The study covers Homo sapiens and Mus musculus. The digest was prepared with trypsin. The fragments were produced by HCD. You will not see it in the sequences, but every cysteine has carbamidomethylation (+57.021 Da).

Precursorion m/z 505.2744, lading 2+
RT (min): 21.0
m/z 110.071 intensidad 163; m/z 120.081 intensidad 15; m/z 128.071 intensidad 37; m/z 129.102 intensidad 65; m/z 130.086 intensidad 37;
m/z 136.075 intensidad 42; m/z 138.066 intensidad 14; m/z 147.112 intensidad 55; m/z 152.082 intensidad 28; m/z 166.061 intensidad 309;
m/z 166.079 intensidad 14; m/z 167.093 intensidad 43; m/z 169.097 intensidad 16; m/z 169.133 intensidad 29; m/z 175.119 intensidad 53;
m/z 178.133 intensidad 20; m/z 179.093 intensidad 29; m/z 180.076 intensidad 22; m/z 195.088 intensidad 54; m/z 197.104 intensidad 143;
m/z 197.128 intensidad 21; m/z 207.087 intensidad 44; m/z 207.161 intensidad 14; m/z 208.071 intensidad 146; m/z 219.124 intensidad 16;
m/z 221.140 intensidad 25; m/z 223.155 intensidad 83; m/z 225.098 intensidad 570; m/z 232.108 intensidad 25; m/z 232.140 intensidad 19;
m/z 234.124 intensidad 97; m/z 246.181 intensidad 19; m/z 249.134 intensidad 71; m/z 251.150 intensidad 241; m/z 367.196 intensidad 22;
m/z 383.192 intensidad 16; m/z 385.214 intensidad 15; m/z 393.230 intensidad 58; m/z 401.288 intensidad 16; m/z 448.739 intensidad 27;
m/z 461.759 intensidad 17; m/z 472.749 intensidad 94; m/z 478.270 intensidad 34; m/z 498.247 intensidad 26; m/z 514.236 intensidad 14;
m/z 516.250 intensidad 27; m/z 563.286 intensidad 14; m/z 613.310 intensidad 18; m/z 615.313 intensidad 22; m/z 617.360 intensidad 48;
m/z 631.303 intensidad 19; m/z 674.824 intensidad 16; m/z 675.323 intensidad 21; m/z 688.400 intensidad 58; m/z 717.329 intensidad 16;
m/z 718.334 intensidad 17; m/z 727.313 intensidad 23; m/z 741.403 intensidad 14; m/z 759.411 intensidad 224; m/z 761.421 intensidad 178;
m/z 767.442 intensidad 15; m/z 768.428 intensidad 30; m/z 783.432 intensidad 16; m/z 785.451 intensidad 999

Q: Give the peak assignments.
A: 175.119 -> y1, 401.288 -> y3, 617.360 -> y5, 688.400 -> y6, 785.451 -> y7, 393.230 -> y7^2, 461.759 -> y8^2, 225.098 -> b2, 767.442 -> y7-18, 768.428 -> y7-17, 207.087 -> b2-18, 197.104 -> a2, 169.097 -> PA internal, 110.071 -> H immonium

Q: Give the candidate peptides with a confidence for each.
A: SHPASELLR
How sure: 0.99
Other contenders: none